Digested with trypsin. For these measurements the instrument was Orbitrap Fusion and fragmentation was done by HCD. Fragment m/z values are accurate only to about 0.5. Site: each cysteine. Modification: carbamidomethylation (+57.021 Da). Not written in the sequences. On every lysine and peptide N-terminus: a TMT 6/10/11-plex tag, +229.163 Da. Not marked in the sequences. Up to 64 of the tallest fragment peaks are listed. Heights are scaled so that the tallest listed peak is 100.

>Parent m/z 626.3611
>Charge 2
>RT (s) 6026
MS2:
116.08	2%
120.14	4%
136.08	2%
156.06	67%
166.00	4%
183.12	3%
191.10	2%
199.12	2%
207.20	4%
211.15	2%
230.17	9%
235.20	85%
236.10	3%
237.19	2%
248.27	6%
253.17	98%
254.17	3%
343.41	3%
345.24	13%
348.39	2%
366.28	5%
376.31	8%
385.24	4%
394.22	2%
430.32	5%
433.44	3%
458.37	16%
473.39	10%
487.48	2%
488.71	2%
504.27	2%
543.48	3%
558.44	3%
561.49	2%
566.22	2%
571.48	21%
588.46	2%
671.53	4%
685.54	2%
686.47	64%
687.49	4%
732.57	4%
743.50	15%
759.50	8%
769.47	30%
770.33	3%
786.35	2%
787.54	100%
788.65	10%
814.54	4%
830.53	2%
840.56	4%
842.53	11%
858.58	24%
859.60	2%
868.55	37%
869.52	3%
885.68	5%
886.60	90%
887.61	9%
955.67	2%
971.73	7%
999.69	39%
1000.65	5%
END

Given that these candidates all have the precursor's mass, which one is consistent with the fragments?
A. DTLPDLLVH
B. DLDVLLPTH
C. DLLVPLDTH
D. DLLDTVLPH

Answer: D

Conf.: secure, 99%
Explained peaks:
y1+: 156.06
y2-H2O+: 235.20
y2+: 253.17
b1+: 345.24
y3+: 366.28
a2+: 430.32
b2+: 458.37
a3+: 543.48
b3+: 571.48
b4+: 686.47
b4+ M+1: 687.49
a5+: 759.50
b5-H2O+: 769.47
b5-H2O+ M+1: 770.33
b5+: 787.54
b5+ M+1: 788.65
a6+: 858.58
b6-H2O+: 868.55
b6-H2O+ M+1: 869.52
b6+: 886.60
b6+ M+1: 887.61
a7+: 971.73
b7+: 999.69
b7+ M+1: 1000.65